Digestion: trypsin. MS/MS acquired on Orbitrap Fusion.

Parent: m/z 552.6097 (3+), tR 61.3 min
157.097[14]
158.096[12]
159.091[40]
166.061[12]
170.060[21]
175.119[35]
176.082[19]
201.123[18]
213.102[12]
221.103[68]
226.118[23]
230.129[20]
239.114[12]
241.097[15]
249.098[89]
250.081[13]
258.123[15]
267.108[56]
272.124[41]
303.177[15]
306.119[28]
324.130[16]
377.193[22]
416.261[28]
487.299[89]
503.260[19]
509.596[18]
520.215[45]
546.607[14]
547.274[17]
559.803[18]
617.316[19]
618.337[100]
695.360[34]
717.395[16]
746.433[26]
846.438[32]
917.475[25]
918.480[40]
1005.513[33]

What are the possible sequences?
EHGVDLSGDKMALQR (confidence 99%)

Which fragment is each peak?
157.097 (int. GV), 175.119 (y(1)), 201.123 (int. LS), 239.114 (a(2)), 249.098 (b(2)-H2O), 267.108 (b(2)), 272.124 (int. GVD), 303.177 (y(2)), 306.119 (b(3)-H2O), 324.130 (b(3)), 416.261 (y(3)), 487.299 (y(4)), 503.260 (y(9) 2+), 509.596 (y(14) 3+), 520.215 (b(5)-H2O), 546.607 (precursor-H2O 3+), 559.803 (y(10) 2+), 617.316 (y(11) 2+), 618.337 (y(5)), 695.360 (y(13) 2+), 746.433 (y(6)), 918.480 (y(8)), 1005.513 (y(9))